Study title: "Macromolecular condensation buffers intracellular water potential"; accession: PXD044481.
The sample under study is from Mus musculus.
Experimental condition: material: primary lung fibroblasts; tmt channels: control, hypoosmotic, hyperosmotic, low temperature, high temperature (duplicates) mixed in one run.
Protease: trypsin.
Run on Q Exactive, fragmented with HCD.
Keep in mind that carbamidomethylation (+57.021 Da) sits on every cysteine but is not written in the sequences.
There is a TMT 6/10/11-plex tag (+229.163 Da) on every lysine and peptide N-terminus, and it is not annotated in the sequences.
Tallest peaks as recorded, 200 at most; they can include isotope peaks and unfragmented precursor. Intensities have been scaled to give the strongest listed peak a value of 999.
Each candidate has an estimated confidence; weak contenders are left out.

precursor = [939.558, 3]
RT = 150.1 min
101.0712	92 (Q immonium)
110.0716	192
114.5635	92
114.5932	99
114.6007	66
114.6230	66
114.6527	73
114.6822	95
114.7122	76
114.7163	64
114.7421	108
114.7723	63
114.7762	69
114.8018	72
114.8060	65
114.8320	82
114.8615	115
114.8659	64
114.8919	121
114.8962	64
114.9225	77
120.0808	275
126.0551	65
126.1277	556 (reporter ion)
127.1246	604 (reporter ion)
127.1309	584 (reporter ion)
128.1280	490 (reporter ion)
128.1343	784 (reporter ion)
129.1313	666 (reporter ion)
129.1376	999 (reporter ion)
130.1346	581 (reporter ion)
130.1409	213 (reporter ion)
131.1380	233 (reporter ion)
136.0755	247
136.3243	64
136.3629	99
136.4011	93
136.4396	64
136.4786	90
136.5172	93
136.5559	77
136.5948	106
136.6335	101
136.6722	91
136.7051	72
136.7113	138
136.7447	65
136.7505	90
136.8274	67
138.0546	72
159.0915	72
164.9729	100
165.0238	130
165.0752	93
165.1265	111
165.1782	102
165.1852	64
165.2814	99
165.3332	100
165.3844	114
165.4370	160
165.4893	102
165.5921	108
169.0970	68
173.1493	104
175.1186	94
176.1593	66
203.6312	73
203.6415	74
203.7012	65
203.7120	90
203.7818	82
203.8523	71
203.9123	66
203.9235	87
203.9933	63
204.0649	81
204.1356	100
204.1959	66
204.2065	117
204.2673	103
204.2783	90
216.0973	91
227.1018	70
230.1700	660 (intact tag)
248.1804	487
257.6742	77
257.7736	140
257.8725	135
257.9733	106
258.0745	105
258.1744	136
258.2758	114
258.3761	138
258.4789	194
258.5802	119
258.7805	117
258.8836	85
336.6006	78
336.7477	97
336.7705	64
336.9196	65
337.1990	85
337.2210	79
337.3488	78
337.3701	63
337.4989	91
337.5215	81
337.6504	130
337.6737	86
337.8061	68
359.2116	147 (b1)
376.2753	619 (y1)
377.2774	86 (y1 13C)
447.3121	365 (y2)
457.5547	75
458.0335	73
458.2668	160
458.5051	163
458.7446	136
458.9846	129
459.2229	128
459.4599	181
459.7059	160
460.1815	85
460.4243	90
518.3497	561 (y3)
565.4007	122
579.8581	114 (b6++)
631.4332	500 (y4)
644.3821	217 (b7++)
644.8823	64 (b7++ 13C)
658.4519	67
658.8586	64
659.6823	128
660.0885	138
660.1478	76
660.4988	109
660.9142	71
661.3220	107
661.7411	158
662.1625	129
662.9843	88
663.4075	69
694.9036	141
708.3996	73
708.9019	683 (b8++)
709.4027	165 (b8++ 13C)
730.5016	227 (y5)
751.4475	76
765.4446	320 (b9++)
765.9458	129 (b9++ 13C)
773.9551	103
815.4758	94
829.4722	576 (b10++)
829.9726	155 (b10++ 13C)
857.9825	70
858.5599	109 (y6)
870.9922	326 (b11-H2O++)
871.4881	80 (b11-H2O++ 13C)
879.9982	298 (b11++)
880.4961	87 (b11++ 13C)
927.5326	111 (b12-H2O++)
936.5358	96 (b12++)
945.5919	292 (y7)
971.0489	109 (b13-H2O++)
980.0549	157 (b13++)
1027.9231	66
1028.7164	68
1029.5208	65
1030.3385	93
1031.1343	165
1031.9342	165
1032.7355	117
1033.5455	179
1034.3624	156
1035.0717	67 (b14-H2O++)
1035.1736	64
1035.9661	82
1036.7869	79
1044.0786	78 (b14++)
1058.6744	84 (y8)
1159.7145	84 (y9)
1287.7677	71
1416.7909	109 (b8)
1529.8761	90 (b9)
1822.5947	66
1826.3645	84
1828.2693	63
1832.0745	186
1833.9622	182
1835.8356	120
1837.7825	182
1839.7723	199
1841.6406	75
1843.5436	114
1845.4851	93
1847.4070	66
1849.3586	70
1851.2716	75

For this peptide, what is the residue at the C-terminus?
Lysine, written K.

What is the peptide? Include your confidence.
ELTKVEEEIQTLSQVLAAK (confidence 99%)

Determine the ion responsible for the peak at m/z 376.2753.
The peak at m/z 376.2753 is the ion y1, which here means the last residue (K), charge 1+.